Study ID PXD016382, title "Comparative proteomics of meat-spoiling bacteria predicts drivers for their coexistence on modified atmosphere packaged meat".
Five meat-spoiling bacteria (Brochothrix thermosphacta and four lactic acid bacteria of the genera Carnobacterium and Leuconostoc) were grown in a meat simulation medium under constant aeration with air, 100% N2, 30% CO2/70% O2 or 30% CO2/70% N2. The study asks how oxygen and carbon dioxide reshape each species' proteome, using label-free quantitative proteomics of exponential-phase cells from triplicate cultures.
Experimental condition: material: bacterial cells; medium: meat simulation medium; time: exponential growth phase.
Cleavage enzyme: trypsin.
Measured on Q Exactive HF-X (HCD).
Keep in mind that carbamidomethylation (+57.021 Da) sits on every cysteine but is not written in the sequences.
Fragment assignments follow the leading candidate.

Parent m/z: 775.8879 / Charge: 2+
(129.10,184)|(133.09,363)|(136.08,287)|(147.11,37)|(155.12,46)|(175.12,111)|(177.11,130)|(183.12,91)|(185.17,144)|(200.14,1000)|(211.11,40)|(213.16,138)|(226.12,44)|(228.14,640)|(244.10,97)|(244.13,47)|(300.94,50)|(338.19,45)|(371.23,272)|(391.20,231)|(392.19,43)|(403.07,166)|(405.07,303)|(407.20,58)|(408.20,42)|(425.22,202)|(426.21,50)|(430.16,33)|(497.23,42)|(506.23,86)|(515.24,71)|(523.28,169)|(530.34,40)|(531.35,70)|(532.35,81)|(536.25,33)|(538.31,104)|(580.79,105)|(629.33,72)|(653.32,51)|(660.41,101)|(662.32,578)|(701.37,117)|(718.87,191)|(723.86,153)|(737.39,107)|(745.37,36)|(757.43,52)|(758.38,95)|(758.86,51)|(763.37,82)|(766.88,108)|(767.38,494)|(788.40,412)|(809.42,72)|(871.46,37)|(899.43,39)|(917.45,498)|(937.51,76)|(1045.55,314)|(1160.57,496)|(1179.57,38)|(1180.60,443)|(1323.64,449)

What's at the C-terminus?
Arginine, R.

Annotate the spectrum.
175.12 (y1 +R), 338.19 (y2 +Y), 425.22 (y3 +S), 538.31 (y4 +I), 701.37 (y5 +Y), 788.40 (y6 +S), 917.45 (y7 +E), 1045.55 (y8 +K), 523.28 (y8++), 1160.57 (y9 +D), 580.79 (y9++), 1323.64 (y10 +Y), 662.32 (y10++), 718.87 (y11++ +L), 228.14 (b2 +NL), 391.20 (b3 +Y), 506.23 (b4 +D), 763.37 (b6 +KE), 408.20 (y3-NH3), 899.43 (y7-H2O), 653.32 (y10-H2O++), 211.11 (b2-NH3), 745.37 (b6-H2O), 200.14 (a2), 766.88 (prec-H2O++), 767.38 (prec-NH3++), 392.19 (LYD internal), 407.20 (YDK internal), 536.25 (YDKE internal), 136.08 (immonium Y)

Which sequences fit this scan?
NLYDKESYISYR
Certainty: very high

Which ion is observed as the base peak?
m/z 200.14 is assigned as a2, that is, the first 2 residues (NL), charge 1+, minus CO.

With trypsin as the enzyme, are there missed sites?
1, namely after K5.